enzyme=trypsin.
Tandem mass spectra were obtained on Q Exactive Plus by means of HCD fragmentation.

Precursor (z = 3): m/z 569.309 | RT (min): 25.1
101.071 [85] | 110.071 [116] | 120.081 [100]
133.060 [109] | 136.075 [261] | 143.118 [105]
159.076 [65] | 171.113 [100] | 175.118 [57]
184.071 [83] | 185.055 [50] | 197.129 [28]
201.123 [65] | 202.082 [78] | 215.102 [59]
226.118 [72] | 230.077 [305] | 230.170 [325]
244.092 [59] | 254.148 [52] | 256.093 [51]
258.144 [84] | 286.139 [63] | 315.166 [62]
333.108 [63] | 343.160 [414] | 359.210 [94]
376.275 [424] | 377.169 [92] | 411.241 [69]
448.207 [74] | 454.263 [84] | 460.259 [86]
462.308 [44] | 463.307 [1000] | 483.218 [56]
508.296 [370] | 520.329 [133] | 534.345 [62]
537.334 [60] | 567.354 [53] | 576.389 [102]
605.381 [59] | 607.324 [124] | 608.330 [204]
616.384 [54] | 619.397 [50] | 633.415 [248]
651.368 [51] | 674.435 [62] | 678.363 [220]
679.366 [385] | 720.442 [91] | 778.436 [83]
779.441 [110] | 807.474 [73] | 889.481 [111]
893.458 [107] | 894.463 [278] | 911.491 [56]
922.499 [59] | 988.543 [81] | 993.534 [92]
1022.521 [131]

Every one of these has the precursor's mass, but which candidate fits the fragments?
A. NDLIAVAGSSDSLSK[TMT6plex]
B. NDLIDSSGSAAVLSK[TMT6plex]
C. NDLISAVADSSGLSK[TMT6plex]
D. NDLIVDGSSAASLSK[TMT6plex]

C, namely NDLISAVADSSGLSK[TMT6plex]. The counts of b and y ions that match are 6 for A, 5 for B, 10 for C and 5 for D.

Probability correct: 99%
Peak annotations: y1+ 376.275 | y2+ 463.307 | y3+ 576.389 | y4+ 633.415 | y5+ 720.442 | y6+ 807.474 | y7+ 922.499 | y8+ 993.534 | b2+ 230.077 | b3+ 343.160 | y4-NH3+ 616.384 | a2+ 202.082 | a3+ 315.166 | int. SAV 258.144 | int. VAD 286.139 | whole tag 230.170